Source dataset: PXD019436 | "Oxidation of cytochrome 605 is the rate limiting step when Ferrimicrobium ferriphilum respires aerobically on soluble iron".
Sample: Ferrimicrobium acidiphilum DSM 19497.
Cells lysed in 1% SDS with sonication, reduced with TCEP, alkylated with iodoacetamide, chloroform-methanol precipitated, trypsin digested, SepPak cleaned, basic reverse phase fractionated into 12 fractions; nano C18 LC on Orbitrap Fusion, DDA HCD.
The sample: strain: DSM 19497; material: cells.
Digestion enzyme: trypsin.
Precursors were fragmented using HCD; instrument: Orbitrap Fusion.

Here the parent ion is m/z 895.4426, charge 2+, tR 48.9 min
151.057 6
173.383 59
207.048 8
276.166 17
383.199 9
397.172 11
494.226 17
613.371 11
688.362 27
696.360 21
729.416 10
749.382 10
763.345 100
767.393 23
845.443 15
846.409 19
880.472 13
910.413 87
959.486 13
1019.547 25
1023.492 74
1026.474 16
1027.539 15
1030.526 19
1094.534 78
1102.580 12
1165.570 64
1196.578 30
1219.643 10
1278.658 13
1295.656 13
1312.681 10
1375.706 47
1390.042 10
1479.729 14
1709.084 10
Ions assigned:
276.166	y2
763.345	y7
910.413	y8
1023.492	y9
1094.534	y10
1165.570	y11
1278.658	y12
1375.706	y13
688.362	y13 2+
696.360	b7
767.393	b8
880.472	b9
1027.539	b10
846.409	y8-CH4SO
397.172	b4-H2O
494.226	b5-H2O
749.382	b8-H2O
613.371	internal PLAALF
Suggested sequence: ELGDPLAALFPM[Oxidation]AGDTR
Probability: 99%
Modified residues: oxidation on M12
Elemental formula: C78H124N20O26S
Mass error: -0.6 ppm
Bond coverage: 8 of 16
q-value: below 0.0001
Protein: Peptidase M20 dimerisation domain-containing protein (FEAC_27960, A0A0D8FQP2)
Protein positions: 276-292
Species: Ferrimicrobium acidiphilum
Observed mass: 1788.871 Da
Residues the ladder does not order: E1-D4, P11-D15, T16-R17